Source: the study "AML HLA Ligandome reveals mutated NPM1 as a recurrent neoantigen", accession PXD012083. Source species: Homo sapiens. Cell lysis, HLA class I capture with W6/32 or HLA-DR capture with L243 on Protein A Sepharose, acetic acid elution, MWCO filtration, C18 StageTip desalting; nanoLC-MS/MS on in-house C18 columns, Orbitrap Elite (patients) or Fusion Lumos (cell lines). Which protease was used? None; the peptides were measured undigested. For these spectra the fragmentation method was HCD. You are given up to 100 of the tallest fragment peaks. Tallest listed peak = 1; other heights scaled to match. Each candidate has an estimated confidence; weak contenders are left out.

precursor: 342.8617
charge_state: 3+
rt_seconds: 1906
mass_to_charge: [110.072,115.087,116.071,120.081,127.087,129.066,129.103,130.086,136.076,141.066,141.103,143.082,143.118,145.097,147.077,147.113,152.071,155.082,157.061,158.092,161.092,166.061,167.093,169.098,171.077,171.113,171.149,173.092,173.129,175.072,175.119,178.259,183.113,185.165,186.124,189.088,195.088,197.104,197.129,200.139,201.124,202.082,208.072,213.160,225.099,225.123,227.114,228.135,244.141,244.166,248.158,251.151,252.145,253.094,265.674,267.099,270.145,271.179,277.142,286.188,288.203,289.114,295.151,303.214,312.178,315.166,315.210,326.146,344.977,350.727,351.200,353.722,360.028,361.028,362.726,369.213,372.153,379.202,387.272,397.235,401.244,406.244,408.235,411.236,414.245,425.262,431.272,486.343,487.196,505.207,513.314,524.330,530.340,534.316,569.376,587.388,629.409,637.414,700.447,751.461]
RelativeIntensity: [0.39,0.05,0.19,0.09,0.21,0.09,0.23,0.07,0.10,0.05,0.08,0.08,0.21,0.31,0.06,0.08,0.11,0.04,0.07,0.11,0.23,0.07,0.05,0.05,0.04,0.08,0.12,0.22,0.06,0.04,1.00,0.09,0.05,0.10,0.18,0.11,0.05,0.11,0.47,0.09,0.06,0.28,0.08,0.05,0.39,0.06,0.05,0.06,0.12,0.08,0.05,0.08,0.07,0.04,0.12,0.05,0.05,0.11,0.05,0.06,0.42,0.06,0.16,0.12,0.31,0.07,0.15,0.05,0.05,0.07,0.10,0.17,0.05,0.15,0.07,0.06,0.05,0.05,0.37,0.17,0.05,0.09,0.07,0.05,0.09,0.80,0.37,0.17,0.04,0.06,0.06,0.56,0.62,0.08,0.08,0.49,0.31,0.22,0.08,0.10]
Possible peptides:
  TSSNLVIHR | strong, 85%
  QSSSLVIHR | very weak, 5%
Mods: none
Precursor error: +1.4 ppm
Order taken from the database: T1-S2
Identified fragments (top candidate):
- 110.072: imm H
- 158.092: y1-NH3
- 161.092: a2
- 171.077: b2-H2O
- 175.119: y1
- 189.088: b2
- 289.114: int. SSN
- 295.151: y2-NH3
- 312.178: y2
- 315.166: int. SNL
- 372.153: b4-H2O
- 408.235: y3-NH3
- 411.236: y7-NH3++
- 425.262: y3
- 524.330: y4
- 637.414: y5
- 751.461: y6